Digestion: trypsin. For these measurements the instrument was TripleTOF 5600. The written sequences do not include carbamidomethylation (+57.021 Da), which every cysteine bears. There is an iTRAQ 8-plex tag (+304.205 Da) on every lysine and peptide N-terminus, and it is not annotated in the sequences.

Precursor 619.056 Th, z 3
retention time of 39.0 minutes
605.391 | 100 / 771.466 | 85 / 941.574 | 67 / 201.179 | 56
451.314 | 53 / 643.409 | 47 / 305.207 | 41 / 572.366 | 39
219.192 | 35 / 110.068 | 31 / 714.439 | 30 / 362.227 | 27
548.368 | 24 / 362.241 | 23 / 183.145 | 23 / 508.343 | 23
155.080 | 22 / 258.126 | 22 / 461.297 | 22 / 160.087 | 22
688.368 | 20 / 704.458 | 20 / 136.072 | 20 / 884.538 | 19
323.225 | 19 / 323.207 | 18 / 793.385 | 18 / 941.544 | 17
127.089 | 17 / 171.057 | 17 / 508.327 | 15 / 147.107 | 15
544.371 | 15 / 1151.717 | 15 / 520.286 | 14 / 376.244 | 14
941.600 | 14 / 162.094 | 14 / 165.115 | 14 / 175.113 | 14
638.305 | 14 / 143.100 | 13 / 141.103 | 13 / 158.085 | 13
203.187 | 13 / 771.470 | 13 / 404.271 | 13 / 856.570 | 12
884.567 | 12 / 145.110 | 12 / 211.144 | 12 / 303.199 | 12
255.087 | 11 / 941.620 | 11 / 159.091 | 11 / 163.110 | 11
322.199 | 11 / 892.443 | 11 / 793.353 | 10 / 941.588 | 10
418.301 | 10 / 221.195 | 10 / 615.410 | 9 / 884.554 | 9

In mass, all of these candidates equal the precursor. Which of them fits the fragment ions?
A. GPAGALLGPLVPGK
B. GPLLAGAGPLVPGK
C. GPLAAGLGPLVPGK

Answer C: GPLAAGLGPLVPGK.

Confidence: 99%
Matched peaks:
ion	m/z
y1	451.314
y2	508.343
y3	605.391
y3++	303.199
y4	704.458
b3	572.366
b4	643.409
b5	714.439
b6	771.466
b7	884.554
b8	941.574
b10	1151.717
a3	544.371
a4	615.410